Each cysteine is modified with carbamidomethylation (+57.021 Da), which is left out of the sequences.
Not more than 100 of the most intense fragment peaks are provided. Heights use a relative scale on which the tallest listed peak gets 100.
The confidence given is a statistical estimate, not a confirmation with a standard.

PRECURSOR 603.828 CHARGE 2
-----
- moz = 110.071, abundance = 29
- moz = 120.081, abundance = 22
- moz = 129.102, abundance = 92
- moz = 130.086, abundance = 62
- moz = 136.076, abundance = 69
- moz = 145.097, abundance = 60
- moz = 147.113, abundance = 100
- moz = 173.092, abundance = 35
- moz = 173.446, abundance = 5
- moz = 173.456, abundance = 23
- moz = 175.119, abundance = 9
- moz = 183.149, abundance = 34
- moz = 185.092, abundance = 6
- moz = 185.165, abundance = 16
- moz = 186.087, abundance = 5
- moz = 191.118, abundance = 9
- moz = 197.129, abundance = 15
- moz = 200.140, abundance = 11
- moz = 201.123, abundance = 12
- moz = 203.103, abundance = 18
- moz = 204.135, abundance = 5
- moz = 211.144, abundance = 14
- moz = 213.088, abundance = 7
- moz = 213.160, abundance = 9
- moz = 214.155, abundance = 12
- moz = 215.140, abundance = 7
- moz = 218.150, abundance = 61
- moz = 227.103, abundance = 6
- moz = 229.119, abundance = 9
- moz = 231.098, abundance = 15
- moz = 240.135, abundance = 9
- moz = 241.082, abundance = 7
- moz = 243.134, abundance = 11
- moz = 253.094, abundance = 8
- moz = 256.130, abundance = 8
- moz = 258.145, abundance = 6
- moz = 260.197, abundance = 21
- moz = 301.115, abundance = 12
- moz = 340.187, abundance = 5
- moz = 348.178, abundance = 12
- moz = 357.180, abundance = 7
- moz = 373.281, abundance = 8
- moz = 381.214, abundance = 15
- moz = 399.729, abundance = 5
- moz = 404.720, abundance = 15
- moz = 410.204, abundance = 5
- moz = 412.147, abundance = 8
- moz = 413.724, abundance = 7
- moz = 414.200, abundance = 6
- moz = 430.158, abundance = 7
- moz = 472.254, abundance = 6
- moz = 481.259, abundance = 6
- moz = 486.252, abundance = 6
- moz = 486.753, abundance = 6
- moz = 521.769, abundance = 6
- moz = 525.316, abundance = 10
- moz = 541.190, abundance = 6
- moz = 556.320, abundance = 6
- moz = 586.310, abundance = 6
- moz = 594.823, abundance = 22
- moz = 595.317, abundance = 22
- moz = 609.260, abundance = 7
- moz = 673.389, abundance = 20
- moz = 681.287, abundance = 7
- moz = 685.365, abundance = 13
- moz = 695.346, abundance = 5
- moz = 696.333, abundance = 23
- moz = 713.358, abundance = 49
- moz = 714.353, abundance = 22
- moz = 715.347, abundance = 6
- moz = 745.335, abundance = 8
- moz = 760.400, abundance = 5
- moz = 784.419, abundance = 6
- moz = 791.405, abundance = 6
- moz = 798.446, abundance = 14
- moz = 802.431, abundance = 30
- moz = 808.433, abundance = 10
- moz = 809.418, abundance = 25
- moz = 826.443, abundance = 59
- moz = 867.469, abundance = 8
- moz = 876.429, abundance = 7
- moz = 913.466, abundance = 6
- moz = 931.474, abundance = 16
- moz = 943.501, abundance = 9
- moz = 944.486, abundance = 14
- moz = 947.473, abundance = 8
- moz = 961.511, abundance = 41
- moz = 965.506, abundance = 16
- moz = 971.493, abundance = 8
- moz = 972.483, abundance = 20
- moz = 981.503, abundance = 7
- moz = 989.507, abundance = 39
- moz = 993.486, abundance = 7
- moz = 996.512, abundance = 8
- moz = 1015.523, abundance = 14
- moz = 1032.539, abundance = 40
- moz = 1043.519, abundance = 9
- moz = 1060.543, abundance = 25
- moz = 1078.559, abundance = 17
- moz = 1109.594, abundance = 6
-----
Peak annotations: y1 147.113, y2 218.150, y3 381.214, y8 965.506, b6 713.358, b6++ 357.180, b7 826.443, b7++ 413.724, b8 989.507, b9 1060.543, y1-H2O 129.102, y1-NH3 130.086, y2-H2O 200.140, y2-NH3 201.123, b6-H2O 695.346, b6-NH3 696.333, b6-H2O++ 348.178, b7-H2O 808.433, b7-NH3 809.418, b7-H2O++ 404.720, b8-H2O 971.493, b8-NH3 972.483, b8-H2O++ 486.252, b9-NH3 1043.519, b9-H2O++ 521.769, a2 214.155, a6 685.365, a7 798.446, a8 961.511, p-H2O++ 594.823, p-NH3++ 595.317, int. EL-CO 215.140, int. EL 243.134, Imm-Y 136.076, b8-H2O++ isotope 486.753
Peptide: QLGREELYAK (99%)
Molecular formula: C53H87N15O17
Intensity explained: 54%
Bonds covered: 5 of 9
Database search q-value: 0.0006
Source protein: Adhesion protein FadA (HMPREF0397_2093, D5RFV8)
Precursor neutral mass: 1205.641 Da
Order not fixed by the main ion series: Q1-L2, G3-E6
Further peaks fit a co-eluting peptide: TATEEGNEIIK, 2+, precursor 602.81. Ions: b2 173.092, y2 260.197, y3 373.281, y6 673.389, y7 802.431, y8 931.474

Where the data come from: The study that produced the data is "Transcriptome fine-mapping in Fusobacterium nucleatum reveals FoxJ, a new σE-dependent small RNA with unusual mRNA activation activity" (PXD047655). The sample analysed here came from Fusobacterium nucleatum subsp. nucleatum ATCC 23726. Conditions of this sample: strain: ATCC 23726; material: cells; genome: NZ_CP028109.1. Protease for the digest: trypsin. How were the spectra acquired? On Orbitrap Fusion, using HCD.